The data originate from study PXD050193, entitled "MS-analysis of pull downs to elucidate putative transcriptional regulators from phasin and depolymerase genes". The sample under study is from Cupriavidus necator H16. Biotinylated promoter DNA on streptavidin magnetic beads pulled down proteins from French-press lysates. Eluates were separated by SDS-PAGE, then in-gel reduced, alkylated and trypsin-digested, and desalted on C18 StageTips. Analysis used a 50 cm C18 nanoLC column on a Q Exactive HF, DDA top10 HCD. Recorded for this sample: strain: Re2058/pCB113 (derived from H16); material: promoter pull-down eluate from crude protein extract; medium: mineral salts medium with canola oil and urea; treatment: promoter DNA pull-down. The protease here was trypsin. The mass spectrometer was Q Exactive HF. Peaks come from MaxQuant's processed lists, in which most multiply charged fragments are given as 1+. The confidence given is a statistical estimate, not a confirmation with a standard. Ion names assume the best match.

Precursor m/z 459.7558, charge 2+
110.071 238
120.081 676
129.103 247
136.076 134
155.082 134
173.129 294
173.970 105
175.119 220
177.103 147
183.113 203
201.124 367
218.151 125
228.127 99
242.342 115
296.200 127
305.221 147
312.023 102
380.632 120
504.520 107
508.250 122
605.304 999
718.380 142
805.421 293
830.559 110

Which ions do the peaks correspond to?
| m/z | ion |
|---|---|
| 175.119 | y1 +R |
| 508.250 | y4 +GFE |
| 605.304 | y5 +P |
| 718.380 | y6 +L |
| 805.421 | y7 +S |
| 201.124 | b2 +IS |
| 183.113 | b2-H2O |
| 296.200 | b3-H2O |
| 173.129 | a2 |
| 155.082 | int PG |
| 120.081 | imm. F |

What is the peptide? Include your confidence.
* ISLPGFER	99%

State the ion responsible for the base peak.
Assignment for m/z 605.304: y5, i.e. the last 5 residues (PGFER), charge 1+.

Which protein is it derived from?
Organic hydroperoxide resistance protein (ohr, Q0K4W6), residues 102 to 109.

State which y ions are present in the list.
y1, y4, y5, y6 and y7.

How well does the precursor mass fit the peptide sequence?
Compared with the calculated m/z (459.7558), the error amounts to 0.0 ppm.